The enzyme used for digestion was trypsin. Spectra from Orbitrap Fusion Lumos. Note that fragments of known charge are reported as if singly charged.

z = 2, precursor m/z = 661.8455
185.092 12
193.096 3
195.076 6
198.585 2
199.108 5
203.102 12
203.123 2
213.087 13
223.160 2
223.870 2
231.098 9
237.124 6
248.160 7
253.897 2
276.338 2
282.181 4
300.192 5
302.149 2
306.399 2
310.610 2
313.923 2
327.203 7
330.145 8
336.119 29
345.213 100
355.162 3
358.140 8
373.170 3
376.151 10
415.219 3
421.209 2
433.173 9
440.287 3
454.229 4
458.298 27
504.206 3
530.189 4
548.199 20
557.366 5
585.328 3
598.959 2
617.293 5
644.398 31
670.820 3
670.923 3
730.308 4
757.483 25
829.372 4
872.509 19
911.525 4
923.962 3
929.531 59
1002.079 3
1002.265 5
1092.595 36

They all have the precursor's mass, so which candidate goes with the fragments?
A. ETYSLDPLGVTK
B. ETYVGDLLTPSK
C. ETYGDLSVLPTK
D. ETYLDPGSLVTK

Result: C, ETYGDLSVLPTK.

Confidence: confident
What each peak is: 248.160 -> y(2) +TK, 345.213 -> y(3) +P, 458.298 -> y(4) +L, 557.366 -> y(5) +V, 644.398 -> y(6) +S, 757.483 -> y(7) +L, 872.509 -> y(8) +D, 929.531 -> y(9) +G, 1092.595 -> y(10) +Y, 231.098 -> b(2) +ET, 327.203 -> y(3)-H2O, 440.287 -> y(4)-H2O, 911.525 -> y(9)-H2O, 213.087 -> b(2)-H2O, 376.151 -> b(3)-H2O, 433.173 -> b(4)-H2O, 548.199 -> b(5)-H2O, 203.102 -> a(2), 199.108 -> internal PT, 282.181 -> internal LSV-H2O, 300.192 -> internal LSV, 336.119 -> internal YGD, 373.170 -> internal GDLS, 415.219 -> internal DLSV